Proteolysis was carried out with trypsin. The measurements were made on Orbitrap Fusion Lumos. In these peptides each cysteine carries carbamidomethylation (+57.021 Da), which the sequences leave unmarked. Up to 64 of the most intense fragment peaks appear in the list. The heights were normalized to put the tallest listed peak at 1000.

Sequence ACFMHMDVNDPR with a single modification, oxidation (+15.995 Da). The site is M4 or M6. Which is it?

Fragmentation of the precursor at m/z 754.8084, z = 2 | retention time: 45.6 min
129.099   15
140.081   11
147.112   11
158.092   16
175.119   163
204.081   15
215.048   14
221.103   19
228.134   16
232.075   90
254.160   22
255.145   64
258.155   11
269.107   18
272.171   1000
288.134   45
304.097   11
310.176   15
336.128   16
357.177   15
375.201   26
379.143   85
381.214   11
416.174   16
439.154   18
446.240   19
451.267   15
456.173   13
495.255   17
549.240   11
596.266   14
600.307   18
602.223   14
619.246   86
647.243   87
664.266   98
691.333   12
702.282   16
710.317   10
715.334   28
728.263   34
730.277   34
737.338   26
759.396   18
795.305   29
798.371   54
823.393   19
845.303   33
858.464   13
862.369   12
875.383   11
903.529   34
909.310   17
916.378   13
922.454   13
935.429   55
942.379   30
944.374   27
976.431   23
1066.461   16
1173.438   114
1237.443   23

b5 at 647.243 and y7 at 862.369: consistent with M6, not with M4. So it is M6: ACFMHM(ox)DVNDPR.

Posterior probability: 0.99
Interpreted peaks: 158.092 -> y1-NH3 | 175.119 -> y1 | 204.081 -> a2 | 232.075 -> b2 | 254.160 -> y2-H2O | 255.145 -> y2-NH3 | 269.107 -> internal MH | 272.171 -> y2 | 379.143 -> b3 | 416.174 -> internal FMH | 600.307 -> y5 | 619.246 -> a5 | 647.243 -> b5 | 715.334 -> y6 | 730.277 -> b6-CH4SO | 798.371 -> y7-CH4SO | 845.303 -> b7-CH4SO | 862.369 -> y7 | 909.310 -> b7 | 935.429 -> y8-CH4SO | 944.374 -> b8-CH4SO | 1173.438 -> b10-CH4SO | 1237.443 -> b10